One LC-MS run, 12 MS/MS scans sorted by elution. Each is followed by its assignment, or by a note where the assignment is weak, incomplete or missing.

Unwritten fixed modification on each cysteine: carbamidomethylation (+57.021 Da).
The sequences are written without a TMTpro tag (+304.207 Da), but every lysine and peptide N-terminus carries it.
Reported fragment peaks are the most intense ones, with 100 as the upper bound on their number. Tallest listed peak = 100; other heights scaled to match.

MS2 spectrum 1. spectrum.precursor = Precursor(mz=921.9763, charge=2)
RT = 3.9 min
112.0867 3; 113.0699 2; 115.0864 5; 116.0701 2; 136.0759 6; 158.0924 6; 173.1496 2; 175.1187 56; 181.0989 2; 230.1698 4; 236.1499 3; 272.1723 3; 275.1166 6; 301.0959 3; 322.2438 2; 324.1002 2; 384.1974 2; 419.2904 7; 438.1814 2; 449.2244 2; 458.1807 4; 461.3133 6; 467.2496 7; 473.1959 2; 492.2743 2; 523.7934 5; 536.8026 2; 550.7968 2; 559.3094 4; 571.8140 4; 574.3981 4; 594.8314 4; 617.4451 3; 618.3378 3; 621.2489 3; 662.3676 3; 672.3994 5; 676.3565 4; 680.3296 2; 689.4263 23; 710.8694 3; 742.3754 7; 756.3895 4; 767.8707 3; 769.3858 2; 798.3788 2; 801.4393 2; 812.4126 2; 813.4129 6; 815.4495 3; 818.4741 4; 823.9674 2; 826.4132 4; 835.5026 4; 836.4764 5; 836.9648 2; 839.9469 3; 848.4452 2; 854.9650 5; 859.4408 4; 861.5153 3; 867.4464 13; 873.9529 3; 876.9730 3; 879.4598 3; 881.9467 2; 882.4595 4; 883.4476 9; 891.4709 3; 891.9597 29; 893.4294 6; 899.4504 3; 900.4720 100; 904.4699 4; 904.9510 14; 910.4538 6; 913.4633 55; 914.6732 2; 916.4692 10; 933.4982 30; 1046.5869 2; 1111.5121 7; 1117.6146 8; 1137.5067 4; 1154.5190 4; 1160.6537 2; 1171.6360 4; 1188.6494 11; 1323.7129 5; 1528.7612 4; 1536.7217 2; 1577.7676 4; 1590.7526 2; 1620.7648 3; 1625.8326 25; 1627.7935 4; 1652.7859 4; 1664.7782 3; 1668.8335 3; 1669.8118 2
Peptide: RLDEDLAAYCR(+0.98)R, 0.90
What each peak is: 112.0867 [immonium R-NH3], 136.0759 [immonium Y], 158.0924 [y1-NH3], 175.1187 [y1], 324.1002 [int YC], 461.3133 [b1], 523.7934 [b6++], 550.7968 [b7-NH3++], 559.3094 [b7++], 574.3981 [b2], 594.8314 [b8++], 672.3994 [b3-NH3], 676.3565 [b9++], 689.4263 [b3], 756.3895 [b10++], 801.4393 [b4-NH3], 818.4741 [b4], 826.4132 [b11-NH3++], 893.4294 [y7-NH3], 910.4538 [y7], 913.4633 [prec-NH3++], 916.4692 [b5-NH3], 933.4982 [b5], 1046.5869 [b6], 1117.6146 [b7], 1137.5067 [y9-NH3], 1154.5190 [y9], 1160.6537 [a8], 1171.6360 [b8-NH3], 1188.6494 [b8], 1668.8335 [b11]

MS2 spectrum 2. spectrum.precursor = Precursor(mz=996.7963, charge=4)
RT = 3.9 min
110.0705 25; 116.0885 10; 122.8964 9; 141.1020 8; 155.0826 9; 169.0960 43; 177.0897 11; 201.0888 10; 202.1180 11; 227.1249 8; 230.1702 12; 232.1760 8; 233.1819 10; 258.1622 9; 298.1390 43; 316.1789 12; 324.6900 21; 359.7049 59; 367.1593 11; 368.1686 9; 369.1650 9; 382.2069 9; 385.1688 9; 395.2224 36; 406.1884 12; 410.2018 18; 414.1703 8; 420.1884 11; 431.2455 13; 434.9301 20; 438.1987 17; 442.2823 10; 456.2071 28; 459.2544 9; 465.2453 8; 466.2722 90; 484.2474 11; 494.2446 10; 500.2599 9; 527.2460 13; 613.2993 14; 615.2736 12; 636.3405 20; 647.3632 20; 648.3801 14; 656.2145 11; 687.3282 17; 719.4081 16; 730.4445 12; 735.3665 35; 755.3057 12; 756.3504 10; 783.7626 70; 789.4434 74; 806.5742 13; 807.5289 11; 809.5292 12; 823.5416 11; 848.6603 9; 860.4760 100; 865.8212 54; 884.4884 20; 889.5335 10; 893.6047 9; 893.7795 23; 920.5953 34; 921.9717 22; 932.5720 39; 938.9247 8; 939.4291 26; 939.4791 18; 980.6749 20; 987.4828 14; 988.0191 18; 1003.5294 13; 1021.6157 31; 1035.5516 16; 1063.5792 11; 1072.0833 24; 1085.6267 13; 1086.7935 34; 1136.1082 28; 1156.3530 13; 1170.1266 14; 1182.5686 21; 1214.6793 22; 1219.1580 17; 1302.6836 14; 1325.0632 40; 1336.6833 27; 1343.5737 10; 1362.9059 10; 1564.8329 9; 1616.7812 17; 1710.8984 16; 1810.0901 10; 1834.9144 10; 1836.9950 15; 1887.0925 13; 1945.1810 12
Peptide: AAEAAAAPAESAAPAAGEEPSKEEGEPKK as its M+3 isotope, 0.60; another sequence or form, 0.40
What each peak is: 647.3632 [b4], 789.4434 [b6], 860.4760 [b7], 865.8212 [y16+++], 980.6749 [y3], 1085.6267 [y11++]

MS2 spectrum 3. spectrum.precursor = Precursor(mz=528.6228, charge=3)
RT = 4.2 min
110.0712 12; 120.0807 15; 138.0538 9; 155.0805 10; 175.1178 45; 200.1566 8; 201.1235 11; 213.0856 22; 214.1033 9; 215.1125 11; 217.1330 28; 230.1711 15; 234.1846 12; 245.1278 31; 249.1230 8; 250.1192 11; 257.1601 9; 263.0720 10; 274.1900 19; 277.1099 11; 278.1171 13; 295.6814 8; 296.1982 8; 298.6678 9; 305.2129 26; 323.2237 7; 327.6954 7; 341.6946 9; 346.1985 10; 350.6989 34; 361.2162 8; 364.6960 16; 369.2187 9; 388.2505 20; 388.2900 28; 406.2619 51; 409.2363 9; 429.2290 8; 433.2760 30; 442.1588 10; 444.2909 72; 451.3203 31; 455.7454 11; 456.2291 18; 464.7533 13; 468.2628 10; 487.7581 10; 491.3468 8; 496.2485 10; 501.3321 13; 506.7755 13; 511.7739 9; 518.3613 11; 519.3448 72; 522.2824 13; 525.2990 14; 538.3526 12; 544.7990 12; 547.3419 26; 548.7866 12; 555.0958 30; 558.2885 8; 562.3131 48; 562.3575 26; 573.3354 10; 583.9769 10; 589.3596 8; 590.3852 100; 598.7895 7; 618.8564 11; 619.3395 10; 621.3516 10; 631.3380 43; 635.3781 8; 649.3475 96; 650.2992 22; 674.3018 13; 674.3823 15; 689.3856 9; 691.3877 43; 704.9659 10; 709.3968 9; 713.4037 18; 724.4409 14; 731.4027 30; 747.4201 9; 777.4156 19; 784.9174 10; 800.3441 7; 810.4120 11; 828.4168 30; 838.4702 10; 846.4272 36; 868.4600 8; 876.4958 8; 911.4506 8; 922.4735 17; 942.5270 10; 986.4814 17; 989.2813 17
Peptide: GAESPFEE(-18.01)K, 0.65; GAESPFE(-18.01)EK, 0.25
Positional isomers that this scan does not fully resolve.
What each peak is (best match): 120.0807 [immonium F], 305.2129 [tag ion], 346.1985 [y3++], 433.2760 [b2], 451.3203 [y1], 468.2628 [y5++], 511.7739 [y6++], 562.3131 [b3], 562.3575 [y2], 621.3516 [a4], 631.3380 [b4-H2O], 649.3475 [b4], 691.3877 [y3], 838.4702 [y4]

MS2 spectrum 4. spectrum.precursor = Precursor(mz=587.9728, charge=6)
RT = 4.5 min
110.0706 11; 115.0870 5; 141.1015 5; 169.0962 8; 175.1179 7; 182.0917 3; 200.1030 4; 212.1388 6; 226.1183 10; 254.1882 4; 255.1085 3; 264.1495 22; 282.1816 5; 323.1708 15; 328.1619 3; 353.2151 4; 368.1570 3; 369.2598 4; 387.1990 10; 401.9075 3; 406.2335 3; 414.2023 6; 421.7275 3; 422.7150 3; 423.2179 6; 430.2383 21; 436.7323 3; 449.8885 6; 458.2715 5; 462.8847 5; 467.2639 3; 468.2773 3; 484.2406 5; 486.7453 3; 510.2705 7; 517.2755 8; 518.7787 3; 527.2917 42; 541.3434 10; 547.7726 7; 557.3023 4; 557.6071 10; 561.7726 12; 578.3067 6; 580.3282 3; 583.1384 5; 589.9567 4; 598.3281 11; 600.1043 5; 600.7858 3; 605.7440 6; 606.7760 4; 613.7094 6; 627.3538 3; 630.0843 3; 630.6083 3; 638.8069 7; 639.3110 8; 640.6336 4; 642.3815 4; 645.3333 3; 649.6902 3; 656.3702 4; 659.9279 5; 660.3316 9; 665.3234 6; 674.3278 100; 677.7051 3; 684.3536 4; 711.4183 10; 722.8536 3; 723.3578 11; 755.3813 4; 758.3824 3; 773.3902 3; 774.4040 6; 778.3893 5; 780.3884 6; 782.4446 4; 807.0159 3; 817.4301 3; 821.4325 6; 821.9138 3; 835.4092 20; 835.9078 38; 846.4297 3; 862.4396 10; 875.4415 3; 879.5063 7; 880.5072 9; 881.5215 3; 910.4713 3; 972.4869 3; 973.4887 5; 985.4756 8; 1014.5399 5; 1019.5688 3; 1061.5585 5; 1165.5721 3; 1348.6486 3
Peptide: YSEATEHPGAPPQPPPPQQQAQPALAPPSAR as its M+3 isotope, 0.98
What each peak is: 110.0706 [immonium H], 141.1015 [int AP-CO], 169.0962 [int AP], 175.1179 [y1], 200.1030 [int QA], 226.1183 [int PQ], 264.1495 [y5++], 282.1816 [int PAL], 323.1708 [int PPQ], 328.1619 [int QQA], 353.2151 [int PALA], 368.1570 [int TEH], 430.2383 [y4], 468.2773 [b1], 510.2705 [y5-NH3], 517.2755 [int PPQPP], 527.2917 [y5], 561.7726 [b7++], 598.3281 [y6], 638.8069 [b9++], 639.3110 [b9++ isotope], 645.3333 [int PPPPQQ], 665.3234 [b10-H2O++], 674.3278 [b10++], 684.3536 [b3], 711.4183 [y7], 722.8536 [b11++], 723.3578 [b11++ isotope], 755.3813 [b4], 782.4446 [y8], 835.4092 [b13++], 835.9078 [b13++ isotope], 879.5063 [y9], 880.5072 [y9 isotope], 972.4869 [b16-NH3++], 985.4756 [b6], 1061.5585 [y11-NH3]

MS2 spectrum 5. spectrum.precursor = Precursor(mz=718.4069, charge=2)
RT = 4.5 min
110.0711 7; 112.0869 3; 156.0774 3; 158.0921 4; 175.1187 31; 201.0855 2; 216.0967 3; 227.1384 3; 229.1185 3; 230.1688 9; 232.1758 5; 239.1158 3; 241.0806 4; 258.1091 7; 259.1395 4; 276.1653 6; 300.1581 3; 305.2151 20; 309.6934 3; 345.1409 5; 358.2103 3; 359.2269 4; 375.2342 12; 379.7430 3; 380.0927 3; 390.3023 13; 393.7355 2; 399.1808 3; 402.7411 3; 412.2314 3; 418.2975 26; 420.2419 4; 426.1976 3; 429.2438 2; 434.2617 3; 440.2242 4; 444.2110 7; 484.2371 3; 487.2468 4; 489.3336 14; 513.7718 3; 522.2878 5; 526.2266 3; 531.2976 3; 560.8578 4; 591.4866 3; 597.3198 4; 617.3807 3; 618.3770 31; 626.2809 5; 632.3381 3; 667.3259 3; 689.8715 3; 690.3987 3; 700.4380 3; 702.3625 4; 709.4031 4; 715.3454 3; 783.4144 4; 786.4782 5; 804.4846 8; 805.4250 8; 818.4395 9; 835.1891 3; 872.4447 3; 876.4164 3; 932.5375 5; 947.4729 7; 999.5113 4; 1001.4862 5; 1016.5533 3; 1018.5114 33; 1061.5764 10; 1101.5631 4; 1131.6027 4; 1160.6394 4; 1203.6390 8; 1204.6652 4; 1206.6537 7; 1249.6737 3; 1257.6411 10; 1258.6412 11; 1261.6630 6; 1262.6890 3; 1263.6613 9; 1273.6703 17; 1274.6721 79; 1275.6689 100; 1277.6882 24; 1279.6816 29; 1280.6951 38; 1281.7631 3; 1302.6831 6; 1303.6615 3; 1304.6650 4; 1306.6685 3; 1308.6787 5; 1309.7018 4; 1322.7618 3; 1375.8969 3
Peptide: IAEVSQEVTR, 0.99
What each peak is: 112.0869 [immonium R-NH3], 158.0921 [y1-NH3], 175.1187 [y1], 259.1395 [y2-NH3], 276.1653 [y2], 305.2151 [tag ion], 345.1409 [int SQE], 358.2103 [y3-NH3], 375.2342 [y3], 390.3023 [a1], 418.2975 [b1], 444.2110 [int EVSQ], 487.2468 [y4-NH3], 489.3336 [b2], 618.3770 [b3], 632.3381 [y5], 709.4031 [prec-H2O++], 786.4782 [b5-H2O], 804.4846 [b5], 818.4395 [y7], 932.5375 [b6], 947.4729 [y8], 1001.4862 [y9-NH3], 1018.5114 [y9], 1061.5764 [b7], 1160.6394 [b8]

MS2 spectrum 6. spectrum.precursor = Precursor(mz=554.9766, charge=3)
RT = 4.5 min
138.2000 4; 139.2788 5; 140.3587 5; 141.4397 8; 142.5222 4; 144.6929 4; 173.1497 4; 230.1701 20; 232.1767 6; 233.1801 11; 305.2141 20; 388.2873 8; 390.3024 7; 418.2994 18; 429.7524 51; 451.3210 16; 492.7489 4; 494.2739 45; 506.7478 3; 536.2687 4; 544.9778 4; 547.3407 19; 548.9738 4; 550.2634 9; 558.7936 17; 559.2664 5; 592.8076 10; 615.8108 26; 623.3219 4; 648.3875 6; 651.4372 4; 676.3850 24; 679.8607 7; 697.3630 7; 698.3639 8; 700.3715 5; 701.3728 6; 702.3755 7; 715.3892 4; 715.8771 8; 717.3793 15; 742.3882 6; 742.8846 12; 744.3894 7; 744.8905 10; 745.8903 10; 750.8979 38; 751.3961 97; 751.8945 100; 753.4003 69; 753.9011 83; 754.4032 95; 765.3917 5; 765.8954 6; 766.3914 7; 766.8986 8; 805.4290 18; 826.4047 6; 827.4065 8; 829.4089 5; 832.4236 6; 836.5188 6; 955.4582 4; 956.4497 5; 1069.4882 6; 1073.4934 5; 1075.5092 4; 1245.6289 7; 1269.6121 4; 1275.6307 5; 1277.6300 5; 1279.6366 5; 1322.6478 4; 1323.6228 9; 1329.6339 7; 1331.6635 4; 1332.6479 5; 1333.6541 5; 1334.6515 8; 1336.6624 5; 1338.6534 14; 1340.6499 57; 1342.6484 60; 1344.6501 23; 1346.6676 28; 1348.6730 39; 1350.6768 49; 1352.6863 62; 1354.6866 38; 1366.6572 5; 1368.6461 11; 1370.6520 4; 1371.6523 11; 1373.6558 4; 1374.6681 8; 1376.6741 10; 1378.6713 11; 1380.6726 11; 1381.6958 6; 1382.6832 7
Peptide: LEEEGQSLK + a sodium ion in place of a proton (+21.982 Da) (site open), 0.40; another sequence or form, 0.60
What each peak is: 305.2141 [tag ion], 390.3024 [a1], 418.2994 [b1], 451.3210 [y1], 494.2739 [y6++], 547.3407 [b2], 548.9738 [prec-H2O+++], 558.7936 [y7++], 623.3219 [y8++], 648.3875 [a3], 651.4372 [y3], 676.3850 [b3], 827.4065 [b4], 836.5188 [y5], 1245.6289 [y8]

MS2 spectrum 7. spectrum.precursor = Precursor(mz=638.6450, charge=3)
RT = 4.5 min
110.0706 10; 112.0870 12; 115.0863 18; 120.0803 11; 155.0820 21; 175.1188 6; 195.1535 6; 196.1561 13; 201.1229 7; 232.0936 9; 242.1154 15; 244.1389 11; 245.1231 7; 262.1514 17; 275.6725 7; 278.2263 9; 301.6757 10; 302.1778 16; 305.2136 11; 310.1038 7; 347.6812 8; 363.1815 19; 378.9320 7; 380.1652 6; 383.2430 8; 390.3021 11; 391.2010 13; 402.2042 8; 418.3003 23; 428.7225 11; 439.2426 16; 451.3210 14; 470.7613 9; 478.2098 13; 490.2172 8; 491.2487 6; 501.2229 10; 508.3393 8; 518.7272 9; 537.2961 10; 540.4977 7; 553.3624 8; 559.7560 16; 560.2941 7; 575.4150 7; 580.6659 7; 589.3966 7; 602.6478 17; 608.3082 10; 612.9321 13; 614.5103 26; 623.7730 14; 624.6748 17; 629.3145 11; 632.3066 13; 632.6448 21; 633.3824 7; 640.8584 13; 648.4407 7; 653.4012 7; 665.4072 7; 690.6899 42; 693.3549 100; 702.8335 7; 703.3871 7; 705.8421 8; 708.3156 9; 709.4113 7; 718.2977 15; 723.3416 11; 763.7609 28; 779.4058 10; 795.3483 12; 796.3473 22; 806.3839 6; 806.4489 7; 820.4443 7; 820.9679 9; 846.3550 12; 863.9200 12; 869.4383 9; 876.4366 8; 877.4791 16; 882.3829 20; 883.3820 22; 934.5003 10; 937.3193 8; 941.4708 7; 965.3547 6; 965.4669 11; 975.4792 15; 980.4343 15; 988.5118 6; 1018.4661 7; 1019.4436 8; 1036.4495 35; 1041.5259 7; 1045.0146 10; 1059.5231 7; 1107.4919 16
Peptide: LCDLAGPSSTESESR as its M+1 isotope, 0.99
What each peak is: 112.0870 [immonium R-NH3], 175.1188 [y1], 242.1154 [int GPS], 244.1389 [y2-H2O], 245.1231 [y2-NH3], 262.1514 [y2], 305.2136 [tag ion], 390.3021 [a1], 418.3003 [b1], 490.2172 [y9++], 518.7272 [y10++], 632.3066 [prec-H2O+++], 632.6448 [prec-NH3+++], 693.3549 [b3], 708.3156 [y6], 795.3483 [y7], 796.3473 [y7 isotope], 806.4489 [b4], 877.4791 [b5], 882.3829 [y8], 883.3820 [y8 isotope], 934.5003 [b6], 1019.4436 [y10-NH3], 1036.4495 [y10], 1107.4919 [y11]

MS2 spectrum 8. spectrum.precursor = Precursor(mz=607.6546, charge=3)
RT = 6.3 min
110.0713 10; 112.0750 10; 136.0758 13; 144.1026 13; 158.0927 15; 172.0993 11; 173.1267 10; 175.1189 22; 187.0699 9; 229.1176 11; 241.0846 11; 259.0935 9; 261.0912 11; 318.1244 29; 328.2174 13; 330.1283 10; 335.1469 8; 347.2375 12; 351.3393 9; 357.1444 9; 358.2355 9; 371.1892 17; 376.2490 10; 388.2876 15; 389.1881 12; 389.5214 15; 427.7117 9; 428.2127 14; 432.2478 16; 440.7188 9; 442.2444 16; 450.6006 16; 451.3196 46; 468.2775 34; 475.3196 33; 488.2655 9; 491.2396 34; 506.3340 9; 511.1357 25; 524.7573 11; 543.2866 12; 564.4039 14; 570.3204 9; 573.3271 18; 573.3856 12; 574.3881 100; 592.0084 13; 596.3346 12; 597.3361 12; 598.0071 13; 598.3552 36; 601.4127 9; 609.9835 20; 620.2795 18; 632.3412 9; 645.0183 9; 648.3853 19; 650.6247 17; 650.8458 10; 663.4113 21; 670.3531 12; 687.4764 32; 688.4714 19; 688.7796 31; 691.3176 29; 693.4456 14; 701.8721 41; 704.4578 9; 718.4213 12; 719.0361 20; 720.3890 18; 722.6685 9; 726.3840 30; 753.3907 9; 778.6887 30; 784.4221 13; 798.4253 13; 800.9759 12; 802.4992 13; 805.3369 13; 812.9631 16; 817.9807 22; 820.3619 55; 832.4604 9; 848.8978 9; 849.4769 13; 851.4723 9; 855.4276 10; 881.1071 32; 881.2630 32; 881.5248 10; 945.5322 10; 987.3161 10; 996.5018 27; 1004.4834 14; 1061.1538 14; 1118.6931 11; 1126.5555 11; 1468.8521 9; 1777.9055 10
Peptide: GLVLDQAEAEGVCR, 0.99
What each peak is: 158.0927 [y1-NH3], 175.1189 [y1], 318.1244 [y2-NH3], 330.1283 [int EAE], 335.1469 [y2], 428.2127 [int LDQA], 475.3196 [b2], 491.2396 [y4], 574.3881 [b3], 620.2795 [y5], 687.4764 [b4], 691.3176 [y6], 802.4992 [b5], 820.3619 [y7]

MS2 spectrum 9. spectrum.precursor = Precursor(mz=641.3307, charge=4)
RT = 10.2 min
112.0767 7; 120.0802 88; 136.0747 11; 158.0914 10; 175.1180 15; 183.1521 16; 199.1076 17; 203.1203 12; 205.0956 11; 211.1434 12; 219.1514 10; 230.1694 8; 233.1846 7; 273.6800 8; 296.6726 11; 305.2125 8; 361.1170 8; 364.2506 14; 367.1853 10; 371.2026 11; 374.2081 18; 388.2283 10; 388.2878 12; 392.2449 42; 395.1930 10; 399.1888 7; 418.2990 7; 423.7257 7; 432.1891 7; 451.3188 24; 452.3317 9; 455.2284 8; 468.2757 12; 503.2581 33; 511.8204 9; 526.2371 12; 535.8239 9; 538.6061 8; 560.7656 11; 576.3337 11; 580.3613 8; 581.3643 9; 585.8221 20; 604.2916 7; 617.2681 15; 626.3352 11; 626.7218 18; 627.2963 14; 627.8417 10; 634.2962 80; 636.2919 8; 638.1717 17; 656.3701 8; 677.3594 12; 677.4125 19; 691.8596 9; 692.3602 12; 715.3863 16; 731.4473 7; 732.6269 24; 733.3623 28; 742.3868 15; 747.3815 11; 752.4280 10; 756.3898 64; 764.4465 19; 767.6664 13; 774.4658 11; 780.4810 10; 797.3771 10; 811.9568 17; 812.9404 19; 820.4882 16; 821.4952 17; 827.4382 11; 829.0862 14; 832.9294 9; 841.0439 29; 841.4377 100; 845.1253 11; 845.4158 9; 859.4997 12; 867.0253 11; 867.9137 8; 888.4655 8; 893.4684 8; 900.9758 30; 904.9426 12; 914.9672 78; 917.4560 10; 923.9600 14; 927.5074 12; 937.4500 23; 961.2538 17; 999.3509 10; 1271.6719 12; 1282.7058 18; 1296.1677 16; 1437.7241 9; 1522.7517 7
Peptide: SPPELGERPDELGFVMDNVR as its M+1 isotope, 0.99
What each peak is: 120.0802 [immonium F], 158.0914 [y1-NH3], 175.1180 [y1], 205.0956 [int GF], 305.2125 [tag ion], 361.1170 [int MDN], 364.2506 [a1], 367.1853 [y6++], 371.2026 [y3-NH3], 388.2283 [y3], 392.2449 [b1], 503.2581 [y4], 585.8221 [b8++], 617.2681 [y5-NH3], 634.2962 [y5], 691.8596 [b10++], 692.3602 [b10++ isotope], 715.3863 [b4], 733.3623 [y6], 747.3815 [b11-H2O++], 756.3898 [b11++], 832.9294 [b13-NH3++], 841.4377 [b13++], 914.9672 [b14++], 923.9600 [y16++], 937.4500 [y8]

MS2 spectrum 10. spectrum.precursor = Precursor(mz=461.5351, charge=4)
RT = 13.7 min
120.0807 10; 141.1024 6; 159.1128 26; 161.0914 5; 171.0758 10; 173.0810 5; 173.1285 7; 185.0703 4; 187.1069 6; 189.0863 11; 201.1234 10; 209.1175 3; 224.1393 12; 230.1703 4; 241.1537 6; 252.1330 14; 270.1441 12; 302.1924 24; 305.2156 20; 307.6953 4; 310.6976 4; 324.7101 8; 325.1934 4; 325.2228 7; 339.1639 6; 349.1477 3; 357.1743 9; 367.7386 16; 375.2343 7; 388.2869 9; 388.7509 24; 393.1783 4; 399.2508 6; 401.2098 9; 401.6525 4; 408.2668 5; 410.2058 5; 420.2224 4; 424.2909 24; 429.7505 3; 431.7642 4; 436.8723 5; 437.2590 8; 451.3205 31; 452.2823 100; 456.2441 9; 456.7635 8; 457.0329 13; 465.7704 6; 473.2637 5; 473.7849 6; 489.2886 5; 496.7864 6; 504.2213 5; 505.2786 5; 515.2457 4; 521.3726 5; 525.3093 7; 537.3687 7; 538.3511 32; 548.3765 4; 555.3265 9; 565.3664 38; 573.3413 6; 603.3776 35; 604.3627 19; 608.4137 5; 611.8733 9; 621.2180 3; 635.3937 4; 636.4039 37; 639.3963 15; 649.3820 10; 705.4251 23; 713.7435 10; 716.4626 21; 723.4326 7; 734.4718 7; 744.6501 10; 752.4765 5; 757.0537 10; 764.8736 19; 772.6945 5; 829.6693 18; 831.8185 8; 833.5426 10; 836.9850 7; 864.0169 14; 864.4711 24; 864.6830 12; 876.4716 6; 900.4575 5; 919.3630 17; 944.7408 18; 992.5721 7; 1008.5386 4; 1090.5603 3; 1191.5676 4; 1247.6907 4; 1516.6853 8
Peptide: no confident match

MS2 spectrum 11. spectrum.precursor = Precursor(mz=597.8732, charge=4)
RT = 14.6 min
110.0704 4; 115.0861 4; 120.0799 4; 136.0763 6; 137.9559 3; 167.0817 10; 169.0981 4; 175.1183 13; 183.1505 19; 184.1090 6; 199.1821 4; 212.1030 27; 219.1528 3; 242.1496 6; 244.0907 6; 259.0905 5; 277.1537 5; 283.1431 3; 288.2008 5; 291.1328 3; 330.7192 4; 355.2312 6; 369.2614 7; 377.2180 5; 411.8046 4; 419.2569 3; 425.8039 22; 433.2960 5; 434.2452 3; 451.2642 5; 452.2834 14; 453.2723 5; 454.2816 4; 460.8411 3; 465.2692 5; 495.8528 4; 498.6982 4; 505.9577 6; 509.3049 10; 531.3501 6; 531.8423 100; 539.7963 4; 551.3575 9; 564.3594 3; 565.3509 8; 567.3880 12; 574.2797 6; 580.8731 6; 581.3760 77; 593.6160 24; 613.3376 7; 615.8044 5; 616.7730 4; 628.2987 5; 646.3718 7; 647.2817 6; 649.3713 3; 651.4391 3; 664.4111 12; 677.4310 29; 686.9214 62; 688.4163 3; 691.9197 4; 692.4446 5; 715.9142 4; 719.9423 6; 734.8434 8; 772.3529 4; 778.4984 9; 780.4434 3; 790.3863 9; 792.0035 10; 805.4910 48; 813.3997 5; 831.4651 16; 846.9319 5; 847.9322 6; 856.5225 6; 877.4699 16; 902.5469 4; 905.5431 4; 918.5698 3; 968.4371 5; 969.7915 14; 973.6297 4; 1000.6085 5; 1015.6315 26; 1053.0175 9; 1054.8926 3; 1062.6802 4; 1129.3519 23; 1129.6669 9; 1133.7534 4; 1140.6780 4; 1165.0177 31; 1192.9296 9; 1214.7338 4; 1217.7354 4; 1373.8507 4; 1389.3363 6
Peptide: KLPDVPNPLQILYIR as its M+1 isotope, 0.99
What each peak is: 136.0763 [immonium Y], 175.1183 [y1], 184.1090 [int PN-CO], 212.1030 [int PN], 242.1496 [int LQ], 277.1537 [int LY], 288.2008 [y2], 355.2312 [int LQI], 369.2614 [b1++], 425.8039 [b2++], 434.2452 [y3-NH3], 451.2642 [y3], 452.2834 [int PLQI], 531.8423 [b4++], 581.3760 [b5++], 677.4310 [y5], 686.9214 [b7++], 792.0035 [b9++], 805.4910 [y6], 918.5698 [y7], 1015.6315 [y8], 1062.6802 [b4], 1129.6669 [y9]

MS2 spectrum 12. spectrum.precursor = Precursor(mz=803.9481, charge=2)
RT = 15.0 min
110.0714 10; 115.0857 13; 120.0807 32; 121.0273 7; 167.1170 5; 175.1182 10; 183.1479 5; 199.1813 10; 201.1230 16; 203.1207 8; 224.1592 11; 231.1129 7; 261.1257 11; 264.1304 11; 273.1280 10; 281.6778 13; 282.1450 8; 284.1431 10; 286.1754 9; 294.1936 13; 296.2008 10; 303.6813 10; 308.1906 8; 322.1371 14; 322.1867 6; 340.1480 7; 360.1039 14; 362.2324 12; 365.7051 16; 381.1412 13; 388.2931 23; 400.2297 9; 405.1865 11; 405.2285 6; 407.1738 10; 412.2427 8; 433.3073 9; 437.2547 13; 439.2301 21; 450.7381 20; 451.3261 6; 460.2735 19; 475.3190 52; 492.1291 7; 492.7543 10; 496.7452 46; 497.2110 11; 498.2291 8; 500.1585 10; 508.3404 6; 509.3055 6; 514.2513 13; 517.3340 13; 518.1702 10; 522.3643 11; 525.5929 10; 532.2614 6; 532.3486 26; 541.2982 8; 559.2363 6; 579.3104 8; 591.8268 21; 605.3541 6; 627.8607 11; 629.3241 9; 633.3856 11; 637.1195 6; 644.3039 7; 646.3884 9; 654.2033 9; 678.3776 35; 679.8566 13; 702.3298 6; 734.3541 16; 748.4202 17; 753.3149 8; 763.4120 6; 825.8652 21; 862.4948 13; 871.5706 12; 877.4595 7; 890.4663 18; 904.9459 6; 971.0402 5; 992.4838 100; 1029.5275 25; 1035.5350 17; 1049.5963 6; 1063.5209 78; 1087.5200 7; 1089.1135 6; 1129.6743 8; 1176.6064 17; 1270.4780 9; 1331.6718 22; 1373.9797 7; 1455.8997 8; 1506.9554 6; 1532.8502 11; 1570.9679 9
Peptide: GLGTDEDAIISVL, 0.99
What each peak is: 360.1039 [int DED], 362.2324 [b1], 475.3190 [b2], 532.3486 [b3], 633.3856 [b4], 748.4202 [b5], 877.4595 [b6], 992.4838 [b7], 1063.5209 [b8], 1176.6064 [b9]

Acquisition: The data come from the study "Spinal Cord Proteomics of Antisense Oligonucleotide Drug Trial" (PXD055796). Sample species: Homo sapiens. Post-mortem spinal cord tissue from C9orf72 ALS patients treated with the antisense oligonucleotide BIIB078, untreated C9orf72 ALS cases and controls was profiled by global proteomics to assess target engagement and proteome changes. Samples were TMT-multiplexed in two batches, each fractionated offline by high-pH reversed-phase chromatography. Sample details: run type: fraction series; material: spinal cord tissue; extract: high-pH reversed-phase peptide fraction; fraction: 58. Protease used: trypsin. How were the spectra acquired? On Orbitrap Astral, using HCD.